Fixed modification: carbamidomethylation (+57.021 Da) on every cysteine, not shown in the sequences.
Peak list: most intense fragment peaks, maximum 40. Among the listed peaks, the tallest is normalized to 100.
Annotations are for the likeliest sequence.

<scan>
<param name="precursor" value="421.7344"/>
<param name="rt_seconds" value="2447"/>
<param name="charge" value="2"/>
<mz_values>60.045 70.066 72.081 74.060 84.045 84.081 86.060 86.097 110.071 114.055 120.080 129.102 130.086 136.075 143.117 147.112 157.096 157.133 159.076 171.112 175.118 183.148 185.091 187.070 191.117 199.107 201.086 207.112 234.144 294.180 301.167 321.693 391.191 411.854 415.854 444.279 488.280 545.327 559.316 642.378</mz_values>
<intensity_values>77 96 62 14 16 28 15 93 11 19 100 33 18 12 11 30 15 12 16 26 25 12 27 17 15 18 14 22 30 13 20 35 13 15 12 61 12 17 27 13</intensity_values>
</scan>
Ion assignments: 147.11 is y1 +K, 234.14 is y2 +S, 444.28 is y4 +PL, 545.33 is y5 +T, 642.38 is y6 +P, 321.69 is y6^2+, 114.06 is b1 +(+42.01)-A, 201.09 is b2 +S, 129.10 is y1-H2O, 130.09 is y1-NH3, 86.06 is a1, 60.05 is imm(S), 70.07 is imm(P), 74.06 is imm(T), 84.08 is imm(K-NH3), 86.10 is imm(L/I)
Putative peptide: (+42.01)-ASPTPLSK (confidence 99%)
PTMs: acetylation on the N-terminus; Formula: C37H63N9O13; Precursor mass error: -0.3 ppm; Share of listed intensity explained: 53%; Source protein: Serpin B6 (LOC115569725, A0A671Z396); Residues: 2-9; Observed mass: 841.454 Da

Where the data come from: Species sampled: Sparus aurata. Conditions of this sample: material: skin mucus; treatment: hypoxia. Enzyme: trypsin. The data come from Q Exactive.